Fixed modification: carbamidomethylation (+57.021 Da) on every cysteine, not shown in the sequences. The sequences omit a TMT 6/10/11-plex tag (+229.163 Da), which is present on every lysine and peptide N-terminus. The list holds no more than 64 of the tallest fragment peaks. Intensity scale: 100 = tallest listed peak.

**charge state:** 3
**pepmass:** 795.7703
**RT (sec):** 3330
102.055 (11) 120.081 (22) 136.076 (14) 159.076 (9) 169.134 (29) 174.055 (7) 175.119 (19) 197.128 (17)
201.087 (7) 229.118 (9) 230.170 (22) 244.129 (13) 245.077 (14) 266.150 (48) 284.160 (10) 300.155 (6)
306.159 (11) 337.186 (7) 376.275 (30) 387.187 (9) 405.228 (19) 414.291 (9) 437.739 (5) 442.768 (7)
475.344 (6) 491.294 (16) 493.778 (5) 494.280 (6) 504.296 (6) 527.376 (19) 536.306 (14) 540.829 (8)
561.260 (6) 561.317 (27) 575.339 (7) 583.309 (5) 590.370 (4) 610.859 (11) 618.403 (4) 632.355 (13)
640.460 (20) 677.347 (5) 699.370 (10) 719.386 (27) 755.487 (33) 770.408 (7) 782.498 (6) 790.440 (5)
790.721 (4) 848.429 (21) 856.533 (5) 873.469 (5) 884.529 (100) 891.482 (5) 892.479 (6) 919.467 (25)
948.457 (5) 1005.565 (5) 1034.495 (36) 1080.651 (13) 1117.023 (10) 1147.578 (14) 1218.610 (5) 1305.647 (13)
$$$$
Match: ALLLDEPVSALDAESAGVVMR
P(correct): 99%
Formula: C101[13C]4H178N25[15N]O34S
Precursor mass error: +2.8 ppm
Share of listed intensity explained: 70%
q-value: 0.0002
Precursor neutral mass: 2384.289 Da
Order taken from the database: A1-L2, P7-V8
Explained peaks: 102.06 -> imm(E) | 159.08 -> int. SA | 169.13 -> int. PV-CO | 175.12 -> y1 | 197.13 -> int. PV | 201.09 -> int. AE | 229.12 -> int. LD | 230.17 -> tag ion | 245.08 -> int. DE | 266.15 -> int. PVS-H2O | 284.16 -> int. PVS | 300.16 -> int. ALD | 306.16 -> y2 | 387.19 -> int. SALD | 405.23 -> y3 | 414.29 -> b2 | 504.30 -> y4 | 527.38 -> b3 | 561.32 -> y5 | 583.31 -> int. PVSALD | 632.36 -> y6 | 640.46 -> b4 | 719.39 -> y7 | 755.49 -> b5 | 848.43 -> y8 | 856.53 -> a6 | 884.53 -> b6 | 919.47 -> y9 | 1034.50 -> y10 | 1080.65 -> b8 | 1147.58 -> y11 | 1218.61 -> y12 | 1305.65 -> y13

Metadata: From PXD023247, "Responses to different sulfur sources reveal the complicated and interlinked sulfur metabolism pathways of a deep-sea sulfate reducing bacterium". Species of origin: Oceanidesulfovibrio marinus. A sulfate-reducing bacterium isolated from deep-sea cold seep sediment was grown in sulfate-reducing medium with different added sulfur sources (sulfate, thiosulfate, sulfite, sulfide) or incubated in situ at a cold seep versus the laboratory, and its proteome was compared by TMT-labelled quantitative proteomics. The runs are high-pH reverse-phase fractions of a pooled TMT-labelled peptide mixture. The sample: run type: fraction series; strain: CS1; material: cells. Digestion of the proteins employed trypsin. MS/MS on Q Exactive Plus, fragmentation by HCD.